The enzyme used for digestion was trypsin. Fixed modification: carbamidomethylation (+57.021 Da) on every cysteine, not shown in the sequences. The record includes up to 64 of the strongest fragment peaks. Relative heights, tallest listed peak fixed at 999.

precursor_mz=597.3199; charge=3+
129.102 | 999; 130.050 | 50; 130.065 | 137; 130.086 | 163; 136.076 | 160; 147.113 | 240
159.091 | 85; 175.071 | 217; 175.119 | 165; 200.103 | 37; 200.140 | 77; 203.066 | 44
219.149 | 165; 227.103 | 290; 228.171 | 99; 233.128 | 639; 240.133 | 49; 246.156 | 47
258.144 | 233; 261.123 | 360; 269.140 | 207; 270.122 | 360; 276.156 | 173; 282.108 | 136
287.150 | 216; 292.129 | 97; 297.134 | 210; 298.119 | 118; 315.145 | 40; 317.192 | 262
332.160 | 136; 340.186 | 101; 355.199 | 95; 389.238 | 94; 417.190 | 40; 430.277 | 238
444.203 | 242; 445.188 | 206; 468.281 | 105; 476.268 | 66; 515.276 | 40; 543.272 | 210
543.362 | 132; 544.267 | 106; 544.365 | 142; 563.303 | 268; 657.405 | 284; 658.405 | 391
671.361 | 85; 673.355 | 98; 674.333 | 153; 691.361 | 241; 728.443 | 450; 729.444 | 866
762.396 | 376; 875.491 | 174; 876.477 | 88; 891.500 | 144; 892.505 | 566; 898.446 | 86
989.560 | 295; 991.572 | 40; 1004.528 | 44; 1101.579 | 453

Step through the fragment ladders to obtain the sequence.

The 3+ precursor at m/z 597.3199 corresponds to a neutral mass of 1788.938 Da.

The y ions, taken from the C-terminus, build up from water plus a proton (19.018):
y1 147.113: +128.095 = K
y2 276.156: +129.043 = E
y3 389.238: +113.082 = L/I
y4 476.268: +87.030 = S
y5 563.303: +87.035 = S
y6 691.361: +128.058 = Q
y7 762.396: +71.035 = A
y8 875.491: +113.095 = L/I
y9 1004.528: +129.037 = E
y10 1101.579: +97.051 = P
Whole peptide (MH+) minus the last y ion: 688.37 = a gap of unknown composition

These steps get as far as (688.37 Da)PELAQSSLEK, leaving the gaps open. I and L are not distinguished.

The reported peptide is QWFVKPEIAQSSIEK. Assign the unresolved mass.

Gap 688.37 -> QWFVK (688.370)
The peptide's calculated mass is 1788.941 Da.

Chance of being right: 0.99
Peak annotations:
147.113: y1
276.156: y2
389.238: y3
476.268: y4
563.303: y5
691.361: y6
762.396: y7
875.491: y8
1004.528: y9
1101.579: y10
315.145: b2
129.102: y1-H2O
130.086: y1-NH3
258.144: y2-H2O
673.355: y6-H2O
674.333: y6-NH3
297.134: b2-H2O
298.119: b2-NH3
444.203: b3-H2O
445.188: b3-NH3
543.272: b4-H2O
671.361: b5-H2O
898.446: b7-NH3
287.150: a2
340.186: int(PEI)
355.199: int(KPE)
468.281: int(KPEI)
159.091: immonium W
Probable co-eluting peptide: DSPYANLIAAR (2+, m/z 595.81): y1 175.119, b2 203.066, y2 246.156, y3 317.192, y4 430.277, y5 543.362, y6 657.405, y7 728.443, y8 891.500